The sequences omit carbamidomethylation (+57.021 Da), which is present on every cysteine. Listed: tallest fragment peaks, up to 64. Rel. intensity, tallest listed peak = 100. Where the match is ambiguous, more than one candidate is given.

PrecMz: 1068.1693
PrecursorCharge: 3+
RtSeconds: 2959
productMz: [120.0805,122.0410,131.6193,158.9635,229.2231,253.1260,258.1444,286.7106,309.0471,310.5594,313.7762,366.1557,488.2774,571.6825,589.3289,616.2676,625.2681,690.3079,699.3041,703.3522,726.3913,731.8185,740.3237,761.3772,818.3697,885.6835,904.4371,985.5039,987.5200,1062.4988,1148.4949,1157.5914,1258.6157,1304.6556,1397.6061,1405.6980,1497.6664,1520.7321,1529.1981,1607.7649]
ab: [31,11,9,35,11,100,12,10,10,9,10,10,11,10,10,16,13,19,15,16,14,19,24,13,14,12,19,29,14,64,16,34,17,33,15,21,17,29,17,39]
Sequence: ASGTYAHTSGTNTFTVSNTFTASATHTNVQK 0.90
Modified residues: none
Formula: C136H208N40O50
Monoisotopic mass: 3201.4963 Da
Mass error: -3.2 ppm
Cleavages seen: 10 of 30
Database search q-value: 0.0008
Stretches of unproven order: A1-N12, F14-T15, V16-N18, T21-A22, S23-T25, N28-K31
What each peak is:
- 120.0805: F immonium
- 258.1444: y2-NH3
- 488.2774: y4
- 589.3289: y5
- 616.2676: b13-H2O++
- 625.2681: b13++
- 690.3079: b14-NH3++
- 703.3522: y13++
- 726.3913: y6
- 740.3237: b15-H2O++
- 985.5039: y9
- 1062.4988: prec-NH3+++
- 1148.4949: b12
- 1157.5914: y11
- 1304.6556: y12
- 1405.6980: y13
- 1497.6664: b15

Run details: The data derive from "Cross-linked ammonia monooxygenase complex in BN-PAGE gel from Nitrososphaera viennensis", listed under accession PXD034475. Material from Nitrososphaera viennensis EN76 was analysed. Conditions of this sample: strain: EN76; material: membrane protein complex (ammonia monooxygenase band); treatment: DSSO cross-linking; medium: freshwater medium with ammonium chloride and pyruvate, continuous culture; extract: DDM membrane extract, BN-PAGE band 7. The digesting enzyme was trypsin. Setup: Q Exactive HF, HCD.